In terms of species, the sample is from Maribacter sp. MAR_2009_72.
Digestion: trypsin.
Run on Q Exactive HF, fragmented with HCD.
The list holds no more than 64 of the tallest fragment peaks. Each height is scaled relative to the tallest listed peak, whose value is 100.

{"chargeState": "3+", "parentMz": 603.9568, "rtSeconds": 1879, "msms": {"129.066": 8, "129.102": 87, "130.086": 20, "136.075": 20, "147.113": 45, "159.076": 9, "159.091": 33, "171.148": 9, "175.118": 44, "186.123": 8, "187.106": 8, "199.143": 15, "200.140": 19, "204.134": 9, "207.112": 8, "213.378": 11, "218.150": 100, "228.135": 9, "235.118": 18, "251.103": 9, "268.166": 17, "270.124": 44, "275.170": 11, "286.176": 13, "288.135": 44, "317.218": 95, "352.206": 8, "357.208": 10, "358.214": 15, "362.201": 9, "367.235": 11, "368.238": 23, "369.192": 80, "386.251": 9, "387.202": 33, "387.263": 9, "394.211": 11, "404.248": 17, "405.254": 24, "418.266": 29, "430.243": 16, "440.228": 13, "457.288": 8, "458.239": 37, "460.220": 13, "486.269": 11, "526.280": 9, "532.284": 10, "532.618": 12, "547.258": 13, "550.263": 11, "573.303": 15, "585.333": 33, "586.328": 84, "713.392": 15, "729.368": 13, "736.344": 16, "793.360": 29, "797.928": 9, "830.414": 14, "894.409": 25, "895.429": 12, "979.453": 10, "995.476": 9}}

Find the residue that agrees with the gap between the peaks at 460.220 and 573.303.
With a residue mass of 113.084, leucine or isoleucine (L/I) matches the gap of 113.083.

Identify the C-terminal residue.
K, lysine.

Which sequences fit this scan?
1. KAEMIGTGQTGWM[Oxidation]QGAK (prob. 99%)

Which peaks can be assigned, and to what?
- y2, 218.150
- y1-18, 129.102
- y1, 147.113
- Imm-W, 159.091
- y7, 793.360
- y8, 894.409
- y1-17, 130.086
- b2, 200.140
- y6, 736.344
- b5, 573.303
- y8-64, 830.414
- y7-64, 729.368
- b4, 460.220
- y5, 550.263
- y3, 275.170
- y5-64, 486.269

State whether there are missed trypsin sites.
No cut occurred after K1, so the count is 1.

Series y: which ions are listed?
y1, y2, y3, y5, y6, y7 and y8.

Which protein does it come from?
Uncharacterized conserved protein, NAD-dependent epimerase/dehydratase family (SAMN05192545_2471, A0ABY0UNY5, Maribacter dokdonensis), residues 193 to 209 (not unique: other genes encoding it, 1).